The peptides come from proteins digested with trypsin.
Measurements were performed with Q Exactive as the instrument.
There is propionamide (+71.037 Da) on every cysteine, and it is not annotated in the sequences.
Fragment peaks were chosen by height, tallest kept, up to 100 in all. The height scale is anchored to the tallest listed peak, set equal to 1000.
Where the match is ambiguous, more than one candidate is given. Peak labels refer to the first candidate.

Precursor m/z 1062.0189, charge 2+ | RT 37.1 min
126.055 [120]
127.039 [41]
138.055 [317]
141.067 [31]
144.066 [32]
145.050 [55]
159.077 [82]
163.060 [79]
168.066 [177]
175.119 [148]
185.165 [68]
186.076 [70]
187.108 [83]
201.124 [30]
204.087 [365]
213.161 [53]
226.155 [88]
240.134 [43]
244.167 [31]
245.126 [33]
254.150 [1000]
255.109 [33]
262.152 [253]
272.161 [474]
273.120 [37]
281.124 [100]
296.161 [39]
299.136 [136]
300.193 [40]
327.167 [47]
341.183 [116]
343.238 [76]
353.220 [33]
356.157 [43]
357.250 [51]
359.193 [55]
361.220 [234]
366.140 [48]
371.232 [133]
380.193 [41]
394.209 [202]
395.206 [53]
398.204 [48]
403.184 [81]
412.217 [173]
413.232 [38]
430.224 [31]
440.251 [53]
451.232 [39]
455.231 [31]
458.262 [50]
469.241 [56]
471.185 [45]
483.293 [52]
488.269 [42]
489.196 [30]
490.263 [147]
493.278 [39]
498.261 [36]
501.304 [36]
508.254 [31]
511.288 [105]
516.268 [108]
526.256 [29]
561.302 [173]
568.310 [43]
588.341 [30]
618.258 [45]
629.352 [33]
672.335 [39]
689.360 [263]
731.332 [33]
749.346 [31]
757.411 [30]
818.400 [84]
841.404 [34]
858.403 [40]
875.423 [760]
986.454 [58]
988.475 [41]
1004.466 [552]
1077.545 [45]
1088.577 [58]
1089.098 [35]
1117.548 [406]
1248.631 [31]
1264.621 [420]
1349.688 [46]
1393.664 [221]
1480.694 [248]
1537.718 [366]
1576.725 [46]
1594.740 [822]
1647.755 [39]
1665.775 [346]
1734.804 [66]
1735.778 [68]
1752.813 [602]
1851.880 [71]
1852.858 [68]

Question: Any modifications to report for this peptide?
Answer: No, none.

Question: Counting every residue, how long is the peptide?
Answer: Peptide length = 21 residues.

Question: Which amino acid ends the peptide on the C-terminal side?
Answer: That is arginine (R).

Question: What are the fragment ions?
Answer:
mz,ion
141.067,b2-H2O+
159.077,b2+
175.119,y1+
185.165,int(IV-CO)
187.108,int(VS)
213.161,int(IV)
244.167,a3+
245.126,y2-NH3+
254.150,b3-H2O+
262.152,y2+
272.161,b3+
273.120,int(SAGG)
300.193,int(IVS)
343.238,a4+
353.220,b4-H2O+
361.220,y3+
371.232,b4+
440.251,b5-H2O+
458.262,b5+
490.263,y4+
511.288,b6-H2O+
561.302,y5+
568.310,b7-H2O+
672.335,y6-NH3+
689.360,y6+
818.400,y7+
841.404,b10-H2O+
858.403,y8-NH3+
875.423,y8+
986.454,y9-H2O+
988.475,b11-H2O+
1004.466,y9+
1117.548,y10+
1264.621,y11+
1393.664,y12+
1480.694,y13+
1537.718,y14+
1576.725,y15-H2O+
1594.740,y15+
1647.755,y16-H2O+
1665.775,y16+
1734.804,y17-H2O+
1735.778,y17-NH3+
1752.813,y17+
1851.880,y18+

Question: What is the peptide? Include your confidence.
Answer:
1. GTIVSAGGSEFLEGEQAEVSR (confidence 99%)